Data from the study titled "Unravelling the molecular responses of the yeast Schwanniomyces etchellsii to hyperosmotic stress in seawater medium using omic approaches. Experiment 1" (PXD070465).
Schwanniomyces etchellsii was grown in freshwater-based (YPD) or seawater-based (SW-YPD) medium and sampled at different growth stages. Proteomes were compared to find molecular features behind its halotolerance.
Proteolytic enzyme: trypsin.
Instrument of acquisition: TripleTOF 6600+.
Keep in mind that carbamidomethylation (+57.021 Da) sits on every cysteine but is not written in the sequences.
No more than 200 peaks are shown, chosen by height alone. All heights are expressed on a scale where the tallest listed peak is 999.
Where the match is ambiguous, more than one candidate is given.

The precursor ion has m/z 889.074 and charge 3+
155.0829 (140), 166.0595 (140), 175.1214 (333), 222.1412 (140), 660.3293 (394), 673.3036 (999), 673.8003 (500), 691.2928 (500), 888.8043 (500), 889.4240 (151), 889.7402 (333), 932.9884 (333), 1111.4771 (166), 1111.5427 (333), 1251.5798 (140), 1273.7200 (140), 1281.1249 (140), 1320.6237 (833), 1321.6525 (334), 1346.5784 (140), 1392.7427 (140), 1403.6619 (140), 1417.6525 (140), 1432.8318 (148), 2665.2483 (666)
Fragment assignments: y(1) +R (175.1214); y(5) (691.2928); y(8) +FCL (1111.4771); y(10)²⁺ +PH (673.3036); b(11) (1320.6237); b(12) +P (1417.6525); y(10)²⁺+i (673.8003)
Likeliest peptide: FRQDLPVADYDPHFCLNQNCR
Certainty: 90%
Mods: only the fixed ones | Chemical formula: C115H169N35O35S2 | Theoretical neutral mass: 2664.1962 Da | Explained intensity: 44% | Backbone bonds with an ion: 5 of 20 | Order not fixed by the main ion series: F1-D11, F14-L16, N17-C20